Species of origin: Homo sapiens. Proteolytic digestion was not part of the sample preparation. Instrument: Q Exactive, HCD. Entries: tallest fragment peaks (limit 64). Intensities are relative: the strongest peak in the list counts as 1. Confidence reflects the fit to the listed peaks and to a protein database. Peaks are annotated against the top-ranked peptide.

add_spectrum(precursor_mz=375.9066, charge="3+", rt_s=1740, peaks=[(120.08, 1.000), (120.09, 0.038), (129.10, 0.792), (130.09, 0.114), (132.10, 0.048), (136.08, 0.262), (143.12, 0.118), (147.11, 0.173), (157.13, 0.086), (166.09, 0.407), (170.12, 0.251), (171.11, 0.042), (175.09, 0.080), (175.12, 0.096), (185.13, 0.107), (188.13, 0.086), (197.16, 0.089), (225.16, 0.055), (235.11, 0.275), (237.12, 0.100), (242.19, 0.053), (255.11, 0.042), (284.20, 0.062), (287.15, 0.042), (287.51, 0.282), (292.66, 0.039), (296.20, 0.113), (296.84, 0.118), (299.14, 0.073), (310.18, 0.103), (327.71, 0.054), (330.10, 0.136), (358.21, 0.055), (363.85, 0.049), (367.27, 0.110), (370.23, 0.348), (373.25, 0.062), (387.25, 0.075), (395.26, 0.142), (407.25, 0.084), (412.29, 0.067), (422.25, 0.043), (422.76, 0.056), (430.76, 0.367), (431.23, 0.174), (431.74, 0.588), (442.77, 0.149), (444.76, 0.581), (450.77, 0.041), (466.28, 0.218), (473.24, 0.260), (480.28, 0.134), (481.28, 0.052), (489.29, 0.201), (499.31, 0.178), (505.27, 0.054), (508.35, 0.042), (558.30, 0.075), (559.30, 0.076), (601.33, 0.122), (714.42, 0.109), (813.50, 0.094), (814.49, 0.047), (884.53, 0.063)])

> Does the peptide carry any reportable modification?
No.

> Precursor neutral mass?
The calculation (m/z − 1.00728) × 3 returns 1124.698 Da.

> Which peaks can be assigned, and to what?
y1-H2O = 129.10; y1-NH3 = 130.09; Imm-Y = 136.08; y1 = 147.11; b2-NH3 = 225.16; y3^2+ = 237.12; b2 = 242.19; internal LAV = 284.20; y4-NH3^2+ = 292.66; b3-NH3 = 296.20; y2 = 310.18; precursor-NH3^3+ = 370.23; b4-NH3 = 395.26; y6^2+ = 407.25; b4 = 412.29; y7^2+ = 442.77; y3 = 473.24; y8^2+ = 499.31; b5-NH3 = 508.35; y4 = 601.33; y5 = 714.42; y7 = 884.53

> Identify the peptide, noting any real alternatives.
1. KLAVLKYYK | 99%